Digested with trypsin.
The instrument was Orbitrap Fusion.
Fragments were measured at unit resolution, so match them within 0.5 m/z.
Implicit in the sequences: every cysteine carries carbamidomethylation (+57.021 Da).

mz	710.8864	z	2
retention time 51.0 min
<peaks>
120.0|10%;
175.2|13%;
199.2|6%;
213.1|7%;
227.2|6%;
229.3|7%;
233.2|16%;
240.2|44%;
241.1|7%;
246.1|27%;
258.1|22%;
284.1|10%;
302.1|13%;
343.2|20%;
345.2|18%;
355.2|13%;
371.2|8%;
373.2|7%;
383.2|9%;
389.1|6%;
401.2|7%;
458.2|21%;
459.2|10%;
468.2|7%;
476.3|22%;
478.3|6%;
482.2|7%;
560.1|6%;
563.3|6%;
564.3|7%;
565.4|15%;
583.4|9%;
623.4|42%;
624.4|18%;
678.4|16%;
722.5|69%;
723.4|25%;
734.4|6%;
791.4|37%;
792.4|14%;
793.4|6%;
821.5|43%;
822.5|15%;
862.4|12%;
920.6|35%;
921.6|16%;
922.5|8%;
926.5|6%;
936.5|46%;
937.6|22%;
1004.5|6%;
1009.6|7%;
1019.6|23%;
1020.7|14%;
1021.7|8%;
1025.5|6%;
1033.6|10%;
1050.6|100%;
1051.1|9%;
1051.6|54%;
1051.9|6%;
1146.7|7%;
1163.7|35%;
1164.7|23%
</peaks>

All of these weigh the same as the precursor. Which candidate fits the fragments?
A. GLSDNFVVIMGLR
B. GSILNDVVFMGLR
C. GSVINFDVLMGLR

Best fit: B
In terms of matched b and y ions, the counts are 7 for A, 11 for B and 3 for C.

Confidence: 99%
Marked peaks:
y1: 175.2
y3: 345.2
y4: 476.3
y5: 623.4
y6: 722.5
y7: 821.5
y8: 936.5
y9: 1050.6
y10: 1163.7
b3: 258.1
b4: 371.2
y4-H2O: 458.2
y9-NH3: 1033.6
y10-NH3: 1146.7
b3-H2O: 240.2
b5-NH3: 468.2
b6-NH3: 583.4
a4: 343.2
imm(F): 120.0
y5 isotope: 624.4
y6 isotope: 723.4
y7 isotope: 822.5
y8 isotope: 937.6
y10 isotope: 1164.7